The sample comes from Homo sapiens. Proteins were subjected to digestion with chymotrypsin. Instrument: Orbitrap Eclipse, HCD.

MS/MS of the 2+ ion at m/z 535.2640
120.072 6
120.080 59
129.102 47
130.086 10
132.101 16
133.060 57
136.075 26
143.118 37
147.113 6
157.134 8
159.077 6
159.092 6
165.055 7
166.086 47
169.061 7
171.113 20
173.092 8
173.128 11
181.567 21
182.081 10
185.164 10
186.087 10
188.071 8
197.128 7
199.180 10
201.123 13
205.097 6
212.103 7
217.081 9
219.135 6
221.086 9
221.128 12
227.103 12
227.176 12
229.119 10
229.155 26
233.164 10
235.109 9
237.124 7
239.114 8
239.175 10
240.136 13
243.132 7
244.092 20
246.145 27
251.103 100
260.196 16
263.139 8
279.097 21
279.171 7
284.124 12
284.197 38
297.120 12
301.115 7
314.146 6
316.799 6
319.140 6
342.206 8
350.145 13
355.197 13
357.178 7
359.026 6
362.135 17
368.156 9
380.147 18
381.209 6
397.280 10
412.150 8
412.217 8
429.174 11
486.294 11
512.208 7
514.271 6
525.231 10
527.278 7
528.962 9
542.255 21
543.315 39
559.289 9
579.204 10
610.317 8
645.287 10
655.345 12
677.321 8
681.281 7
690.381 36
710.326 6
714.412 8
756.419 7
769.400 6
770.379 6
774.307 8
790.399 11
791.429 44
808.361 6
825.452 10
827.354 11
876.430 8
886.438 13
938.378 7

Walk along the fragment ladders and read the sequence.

Charge 2+ and m/z 535.2640 put the neutral mass of the precursor at 1068.513 Da.

y-ion series, C-terminus onward, starting at 19.018 (water plus a proton):
y1 132.101: +113.083 = L/I
y2 260.196: +128.095 = K
y4 486.294: +226.098 = a gap (could be E + P, in either order)
y5 543.315: +57.021 = G
y6 690.381: +147.066 = F
y7 791.429: +101.048 = T
Whole peptide (MH+) minus the last y ion: 278.09 = a gap (could be D + Y, or F + M, or M + M(+15.99), in either order)

From a start of one proton (1.007), the b ions read from the N-terminal end:
b2 279.097: +278.090 = a gap (could be D + Y, or F + M, or M + M(+15.99), in either order)
b3 380.147: +101.050 = T
b ion 681.281: +301.134 = residues not identified by this step
Remaining mass between the last b ion and MH+ - H2O: 370.23 = residues not identified by this step

Joining the ladders at b 681.281 and y 486.294: 97.05 = P
Joining the ladders at b 681.281 and y 260.196: 129.05 = E

Together the steps give {278.090}TFGPEKL, with each open stretch written as its mass. Leu and Ile weigh the same, so both are written L.

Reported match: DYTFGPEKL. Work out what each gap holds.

278.090 Da is DY, whose residues add up to 278.090.
The peptide's calculated mass is 1068.513 Da.

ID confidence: almost certain, 99%
Peak identities: 120.080 (Imm-F), 132.101 (y1), 136.075 (Imm-Y), 251.103 (a2), 260.196 (y2), 279.097 (b2), 284.124 (internal GPE), 355.197 (internal PEK), 362.135 (b3-H2O), 380.147 (b3), 412.217 (internal GPEK), 486.294 (y4), 543.315 (y5), 681.281 (b6), 690.381 (y6), 791.429 (y7)